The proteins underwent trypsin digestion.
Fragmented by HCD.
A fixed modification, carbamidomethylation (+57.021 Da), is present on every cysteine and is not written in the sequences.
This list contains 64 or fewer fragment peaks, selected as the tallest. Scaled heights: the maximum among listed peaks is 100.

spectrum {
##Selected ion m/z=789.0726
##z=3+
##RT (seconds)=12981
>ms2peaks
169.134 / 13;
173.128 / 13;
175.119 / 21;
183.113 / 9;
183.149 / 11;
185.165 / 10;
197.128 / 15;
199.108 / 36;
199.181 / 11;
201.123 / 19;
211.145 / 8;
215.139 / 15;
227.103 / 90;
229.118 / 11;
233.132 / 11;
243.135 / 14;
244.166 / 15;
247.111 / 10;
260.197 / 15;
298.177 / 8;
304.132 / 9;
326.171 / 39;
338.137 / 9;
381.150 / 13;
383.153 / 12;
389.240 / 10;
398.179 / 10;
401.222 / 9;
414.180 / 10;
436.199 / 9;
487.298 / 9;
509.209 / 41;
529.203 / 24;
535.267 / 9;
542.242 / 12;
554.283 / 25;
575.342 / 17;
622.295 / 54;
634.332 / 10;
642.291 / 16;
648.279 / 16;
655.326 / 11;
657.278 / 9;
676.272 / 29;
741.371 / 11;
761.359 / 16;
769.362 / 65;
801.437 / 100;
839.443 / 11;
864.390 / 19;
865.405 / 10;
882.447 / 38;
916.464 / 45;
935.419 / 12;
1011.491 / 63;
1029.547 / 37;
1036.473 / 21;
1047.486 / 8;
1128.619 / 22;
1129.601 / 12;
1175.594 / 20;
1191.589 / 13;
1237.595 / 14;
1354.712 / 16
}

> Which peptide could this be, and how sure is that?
{"(carb)-EAHQLFLEPEVLDPESVELK": "near certain"}

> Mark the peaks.
260.197: y2+ +LK
389.240: y3+ +E
575.342: y5+ +SV
801.437: y7+ +PE
401.222: y7++
916.464: y8+ +D
1029.547: y9+ +L
1128.619: y10+ +V
1354.712: y12+ +PE
381.150: b3+ +(carb)-EAH
509.209: b4+ +Q
622.295: b5+ +L
769.362: b6+ +F
882.447: b7+ +L
1011.491: b8+ +E
1237.595: b10+ +PE
741.371: a6+
199.108: EP-CO internal
201.123: EV-CO internal
215.139: LE-CO internal
227.103: EP internal
229.118: EV internal
243.135: LE internal
326.171: PEV internal
554.283: PEVLD internal

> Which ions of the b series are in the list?
b3, b4, b5, b6, b7, b8 and b10.